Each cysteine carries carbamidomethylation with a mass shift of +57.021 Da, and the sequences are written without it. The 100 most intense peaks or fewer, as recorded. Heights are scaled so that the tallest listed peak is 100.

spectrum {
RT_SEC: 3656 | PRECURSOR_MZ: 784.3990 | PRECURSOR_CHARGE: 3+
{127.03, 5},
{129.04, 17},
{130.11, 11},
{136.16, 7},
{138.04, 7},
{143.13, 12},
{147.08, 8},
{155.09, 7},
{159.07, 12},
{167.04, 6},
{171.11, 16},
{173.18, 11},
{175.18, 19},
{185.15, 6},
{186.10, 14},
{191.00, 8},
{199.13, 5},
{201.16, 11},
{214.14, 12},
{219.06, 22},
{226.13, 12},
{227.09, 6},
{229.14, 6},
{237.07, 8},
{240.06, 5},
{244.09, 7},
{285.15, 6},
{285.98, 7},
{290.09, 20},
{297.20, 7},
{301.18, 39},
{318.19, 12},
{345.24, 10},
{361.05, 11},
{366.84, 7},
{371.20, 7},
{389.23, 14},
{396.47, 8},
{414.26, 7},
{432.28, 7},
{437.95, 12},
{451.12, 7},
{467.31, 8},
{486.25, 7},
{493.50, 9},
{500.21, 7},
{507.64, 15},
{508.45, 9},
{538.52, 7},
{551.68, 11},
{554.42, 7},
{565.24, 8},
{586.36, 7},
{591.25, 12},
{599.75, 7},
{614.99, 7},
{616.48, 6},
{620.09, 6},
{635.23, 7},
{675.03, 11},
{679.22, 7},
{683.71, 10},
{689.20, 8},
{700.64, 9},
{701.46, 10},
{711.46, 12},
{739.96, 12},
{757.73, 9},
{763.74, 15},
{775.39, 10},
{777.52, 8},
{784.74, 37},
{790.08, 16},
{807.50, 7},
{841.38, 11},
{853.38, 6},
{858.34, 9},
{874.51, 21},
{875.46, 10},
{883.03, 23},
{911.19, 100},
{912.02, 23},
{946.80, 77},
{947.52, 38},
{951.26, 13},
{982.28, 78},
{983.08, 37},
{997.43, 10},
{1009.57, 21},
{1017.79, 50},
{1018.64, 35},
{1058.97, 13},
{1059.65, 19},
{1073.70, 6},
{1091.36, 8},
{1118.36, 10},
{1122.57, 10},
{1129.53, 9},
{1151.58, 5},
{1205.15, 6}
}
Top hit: VAM[+15.9949]AAAGWVIHVDRFPNPNNR
Estimated confidence: secure
Also possible: none
Precursor mass error: -0.1 ppm; Intensity explained: 36%; Observed mass: 2350.175 Da; Residues whose order the peaks leave open: V1-A2, G7-V9, D13-R14, P16-N17, P18-N20
Annotated peaks:
| m/z | ion |
|---|---|
| 911.19 | y15++ |
| 982.28 | y17++ |
| 946.80 | y16++ |
| 1017.79 | y18++ |
| 290.09 | a3 |
| 175.18 | y1 |
| 171.11 | b2 |
| 389.23 | b4 |
| 159.07 | imm(W) |
| 143.13 | a2 |
| 318.19 | b3 |
| 739.96 | y12++ |
| 711.46 | y6 |
| 841.38 | y7-NH3 |
| 683.71 | y11++ |
| 858.34 | y7 |
| 1129.53 | y9 |
| 1091.36 | y19++ |
| 371.20 | b4-H2O |
| 614.99 | y10++ |
| 500.21 | y4 |
| 432.28 | a5 |

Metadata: Sample origin: Mycolicibacterium smegmatis. Sample details: material: whole cells; medium: Middlebrook 7H9; time: mid-exponential phase (OD600 0.8); genotype: nagA deletion mutant. Enzyme used for proteolysis: trypsin. MS instrument: Orbitrap Fusion. Fragment tolerance: 0.5 m/z.